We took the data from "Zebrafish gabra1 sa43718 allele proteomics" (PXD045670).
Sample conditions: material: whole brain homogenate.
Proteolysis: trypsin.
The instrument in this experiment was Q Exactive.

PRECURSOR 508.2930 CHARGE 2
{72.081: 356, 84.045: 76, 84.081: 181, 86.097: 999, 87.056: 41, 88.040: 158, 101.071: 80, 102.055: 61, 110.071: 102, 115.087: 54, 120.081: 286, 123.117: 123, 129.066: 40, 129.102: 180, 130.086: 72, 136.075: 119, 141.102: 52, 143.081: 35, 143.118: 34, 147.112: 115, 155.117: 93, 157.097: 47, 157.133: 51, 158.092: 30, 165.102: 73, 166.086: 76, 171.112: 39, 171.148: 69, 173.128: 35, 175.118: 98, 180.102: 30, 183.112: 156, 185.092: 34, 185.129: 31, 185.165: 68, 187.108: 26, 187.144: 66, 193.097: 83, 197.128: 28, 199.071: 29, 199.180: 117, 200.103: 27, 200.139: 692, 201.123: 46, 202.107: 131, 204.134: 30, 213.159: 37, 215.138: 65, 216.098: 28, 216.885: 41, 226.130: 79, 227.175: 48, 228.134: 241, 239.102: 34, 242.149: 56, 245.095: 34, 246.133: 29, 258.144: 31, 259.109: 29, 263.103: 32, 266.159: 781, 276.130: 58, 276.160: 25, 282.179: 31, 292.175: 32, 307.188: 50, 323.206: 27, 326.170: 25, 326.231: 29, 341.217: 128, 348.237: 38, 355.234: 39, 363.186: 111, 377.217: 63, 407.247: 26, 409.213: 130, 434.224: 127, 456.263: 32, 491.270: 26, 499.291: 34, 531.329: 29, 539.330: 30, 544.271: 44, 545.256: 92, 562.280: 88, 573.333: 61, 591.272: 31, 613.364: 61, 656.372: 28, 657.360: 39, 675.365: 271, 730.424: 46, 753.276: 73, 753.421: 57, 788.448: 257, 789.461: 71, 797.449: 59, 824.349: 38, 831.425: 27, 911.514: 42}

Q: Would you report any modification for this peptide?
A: No modifications to list.

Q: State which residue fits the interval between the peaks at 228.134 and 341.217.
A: The observed gap, 113.083, agrees with the residue mass of leucine or isoleucine (L/I), 113.084.

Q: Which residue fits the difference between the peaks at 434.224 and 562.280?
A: The peaks are 128.056 apart, matching glutamine (Q) with residue mass 128.059.

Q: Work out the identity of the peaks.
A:
84.045: Imm-E-H2O
84.081: Imm-K-NH3
86.097: Imm-L/I
87.056: a1
101.071: Imm-Q
102.055: Imm-E
129.102: y1-H2O
130.086: y1-NH3
147.112: y1
200.139: a2
228.134: b2
258.144: y2-H2O
323.206: b3-H2O
341.217: b3
355.234: int(LLQ)
363.186: y3
434.224: y4
499.291: parent-H2O 2+
544.271: y5-H2O
545.256: y5-NH3
562.280: y5
657.360: y6-H2O
675.365: y6
788.448: y7

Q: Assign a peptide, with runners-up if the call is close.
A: NLLLQASEK
Estimated confidence: 99%

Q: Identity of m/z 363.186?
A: You are looking at y3 at m/z 363.186, which corresponds to the last 3 residues (SEK), charge 1+.

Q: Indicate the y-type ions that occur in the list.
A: y1, y3, y4, y5, y6 and y7.

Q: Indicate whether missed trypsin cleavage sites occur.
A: It has none.

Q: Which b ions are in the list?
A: b2 and b3.